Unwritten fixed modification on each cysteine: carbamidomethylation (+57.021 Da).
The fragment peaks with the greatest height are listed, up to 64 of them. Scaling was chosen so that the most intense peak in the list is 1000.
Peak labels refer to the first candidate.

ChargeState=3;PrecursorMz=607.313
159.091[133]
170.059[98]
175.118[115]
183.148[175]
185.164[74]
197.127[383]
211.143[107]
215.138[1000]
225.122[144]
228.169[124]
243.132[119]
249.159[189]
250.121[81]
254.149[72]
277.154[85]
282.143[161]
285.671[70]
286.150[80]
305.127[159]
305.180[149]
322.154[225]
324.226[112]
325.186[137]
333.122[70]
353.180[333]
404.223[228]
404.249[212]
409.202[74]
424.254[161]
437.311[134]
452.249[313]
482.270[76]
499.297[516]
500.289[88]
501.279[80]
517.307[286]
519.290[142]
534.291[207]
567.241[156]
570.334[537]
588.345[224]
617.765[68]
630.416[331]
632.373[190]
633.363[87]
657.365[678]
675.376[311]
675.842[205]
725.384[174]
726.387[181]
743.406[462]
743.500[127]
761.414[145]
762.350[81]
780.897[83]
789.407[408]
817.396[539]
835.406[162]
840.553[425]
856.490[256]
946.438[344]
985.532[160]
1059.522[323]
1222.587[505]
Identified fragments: no ion series assigned
ID: unidentified
Neutral mass: 1818.917 Da

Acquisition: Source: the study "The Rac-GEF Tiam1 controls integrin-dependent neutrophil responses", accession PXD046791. This sample is of Mus musculus origin. Experimental condition: material: neutrophils; treatment: fMLP; bait GST-Rac1-G15A; extract: GST-Rac1-G15A pull-down, high-pH reversed-phase fractions. Enzymatic digestion was performed using trypsin. MS instrument: Orbitrap Fusion Lumos | fragmentation: HCD.